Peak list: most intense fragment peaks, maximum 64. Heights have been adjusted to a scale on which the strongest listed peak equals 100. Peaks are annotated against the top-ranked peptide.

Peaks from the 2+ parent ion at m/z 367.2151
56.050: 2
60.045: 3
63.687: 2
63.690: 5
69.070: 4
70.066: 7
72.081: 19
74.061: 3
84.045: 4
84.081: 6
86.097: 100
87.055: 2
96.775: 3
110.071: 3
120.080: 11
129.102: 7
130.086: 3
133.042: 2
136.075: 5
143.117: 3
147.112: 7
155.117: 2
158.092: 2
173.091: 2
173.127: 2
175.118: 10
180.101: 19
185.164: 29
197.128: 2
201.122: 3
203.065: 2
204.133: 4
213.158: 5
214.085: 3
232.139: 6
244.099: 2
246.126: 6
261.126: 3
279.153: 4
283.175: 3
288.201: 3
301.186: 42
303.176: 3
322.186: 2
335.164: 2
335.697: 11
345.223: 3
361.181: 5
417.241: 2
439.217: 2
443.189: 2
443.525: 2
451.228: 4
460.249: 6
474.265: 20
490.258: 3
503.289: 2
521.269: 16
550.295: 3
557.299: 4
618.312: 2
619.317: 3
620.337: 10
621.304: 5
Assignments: 70.07 [Imm-P], 72.08 [Imm-V], 84.08 [Imm-K-NH3], 86.10 [Imm-L/I], 129.10 [y1-H2O], 130.09 [y1-NH3], 136.08 [Imm-Y], 147.11 [y1], 185.16 [a2], 204.13 [y2], 213.16 [b2], 283.18 [y3-H2O], 301.19 [y3], 521.27 [y5], 620.34 [y6]
Rank 1: IVGYPGK
Est. probability: 99%
PTMs: none
Formula: C35H56N8O9
Theoretical neutral mass: 732.4170 Da
Explained intensity: 56%
Cleavages seen: 5 of 6
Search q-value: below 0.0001
Neutral mass: 732.416 Da

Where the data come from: Conditions of this sample: organism: Synechococcus; treatment: cyanophage infection. The protease here was trypsin. Spectra were acquired by HCD fragmentation; the instrument was Q Exactive.